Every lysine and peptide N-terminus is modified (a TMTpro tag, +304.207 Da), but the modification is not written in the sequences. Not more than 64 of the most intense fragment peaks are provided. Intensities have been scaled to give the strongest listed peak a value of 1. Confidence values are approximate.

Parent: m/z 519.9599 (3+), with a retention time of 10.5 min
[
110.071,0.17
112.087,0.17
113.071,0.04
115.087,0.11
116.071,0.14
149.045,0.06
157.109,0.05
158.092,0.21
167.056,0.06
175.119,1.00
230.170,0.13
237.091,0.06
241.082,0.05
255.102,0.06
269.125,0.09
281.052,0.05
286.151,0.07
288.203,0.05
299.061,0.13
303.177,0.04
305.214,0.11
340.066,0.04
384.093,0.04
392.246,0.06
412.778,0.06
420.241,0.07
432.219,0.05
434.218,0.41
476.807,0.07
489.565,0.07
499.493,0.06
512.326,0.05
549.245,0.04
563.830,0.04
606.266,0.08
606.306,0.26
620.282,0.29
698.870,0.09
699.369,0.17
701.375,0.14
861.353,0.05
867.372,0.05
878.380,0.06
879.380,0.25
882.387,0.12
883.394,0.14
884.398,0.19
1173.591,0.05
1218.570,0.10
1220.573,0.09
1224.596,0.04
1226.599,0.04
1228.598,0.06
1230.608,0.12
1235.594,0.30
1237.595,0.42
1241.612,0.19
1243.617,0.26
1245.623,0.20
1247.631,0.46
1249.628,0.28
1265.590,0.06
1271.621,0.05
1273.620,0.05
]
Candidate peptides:
- SKQACQER (prob. 98%)
Modified residues: only the fixed ones | Monoisotopic mass: 1556.8590 Da | Error: -0.7 ppm | Protein match: DNA (cytosine-5)-methyltransferase 1 (DNMT1, P26358) | Protein's organism: Homo sapiens | Neutral mass: 1556.858 Da | Order not shown by the fragments: Q6-E7
Fragment assignments: y1 175.12 | y3 432.22 | y5 606.27 | b1 392.25 | b2²⁺ 412.78 | b3²⁺ 476.81 | b4²⁺ 512.33 | b5²⁺ 563.83 | y1-H2O 157.11 | y1-NH3 158.09 | y2-H2O 286.15 | Imm-R-NH3 112.09 | whole tag 305.21

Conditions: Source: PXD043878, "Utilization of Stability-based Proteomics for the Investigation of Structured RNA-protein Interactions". The material is from Homo sapiens. Conditions of this sample: strain: LNCaP; material: nuclear lysate. The enzyme used for digestion was trypsin. The instrument was Orbitrap Exploris 480, and the fragmentation method was HCD.